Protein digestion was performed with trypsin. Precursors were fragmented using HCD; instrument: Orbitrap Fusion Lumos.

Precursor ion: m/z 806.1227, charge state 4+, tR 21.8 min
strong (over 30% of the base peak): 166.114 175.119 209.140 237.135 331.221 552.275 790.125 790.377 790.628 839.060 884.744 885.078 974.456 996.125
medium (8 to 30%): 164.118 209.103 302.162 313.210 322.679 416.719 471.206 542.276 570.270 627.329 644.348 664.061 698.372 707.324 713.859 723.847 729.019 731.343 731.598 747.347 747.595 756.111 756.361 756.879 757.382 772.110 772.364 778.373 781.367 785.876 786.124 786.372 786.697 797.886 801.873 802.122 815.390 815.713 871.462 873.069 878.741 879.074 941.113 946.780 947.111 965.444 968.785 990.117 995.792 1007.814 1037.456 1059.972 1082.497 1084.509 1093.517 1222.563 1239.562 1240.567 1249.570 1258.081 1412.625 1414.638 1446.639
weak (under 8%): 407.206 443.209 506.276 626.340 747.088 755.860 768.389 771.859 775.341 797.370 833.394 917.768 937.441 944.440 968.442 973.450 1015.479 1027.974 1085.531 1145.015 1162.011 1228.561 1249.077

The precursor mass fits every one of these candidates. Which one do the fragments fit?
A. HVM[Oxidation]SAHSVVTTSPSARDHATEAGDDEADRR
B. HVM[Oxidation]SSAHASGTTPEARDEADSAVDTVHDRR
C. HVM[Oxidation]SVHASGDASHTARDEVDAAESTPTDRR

The answer is HVM[Oxidation]SVHASGDASHTARDEVDAAESTPTDRR, option C. Matches (b and y ions) = 11 for A, 10 for B and 25 for C.

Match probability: 99%
Fragment matches:
209.14  a2
237.14  b2
790.38  parent-CH4SO^4+i
166.11  y2^2
885.08  y25^3+i
552.28  y10^2
790.63  parent-CH4SO^4+2i
996.13  y28^3+i
175.12  y1
884.74  y25^3
331.22  y2
790.13  parent-CH4SO^4
839.06  y24^3
729.02  y20^3
947.11  y27^3+i
801.87  parent-NH3^4
815.39  y7-NH3
802.12  parent-NH3^4+i
416.72  y7^2
786.37  y22^3
570.27  b5
772.11  y29^4+i
995.79  y28^3
209.10  HA internal
707.32  b6
1249.57  y24-NH3^2
542.28  a5
644.35  y5
1222.56  y23^2
946.78  y27^3
1059.97  b20^2
322.68  y5^2
471.21  b4
1258.08  y24^2
627.33  y5-NH3
1037.46  b10
781.37  y14^2
723.85  y13^2
1084.51  y20-NH3^2
778.37  b7
313.21  y2-H2O
772.36  y14-H2O^2
973.45  b10-CH4SO
407.21  b4-CH4SO
944.44  y8-NH3
443.21  a4
1085.53  y10-H2O
747.09  y28^4
1249.08  y24-H2O^2
626.34  y5-H2O
506.28  b5-CH4SO
1015.48  y9-NH3
797.37  b23^3
771.86  y29^4
917.77  y26^3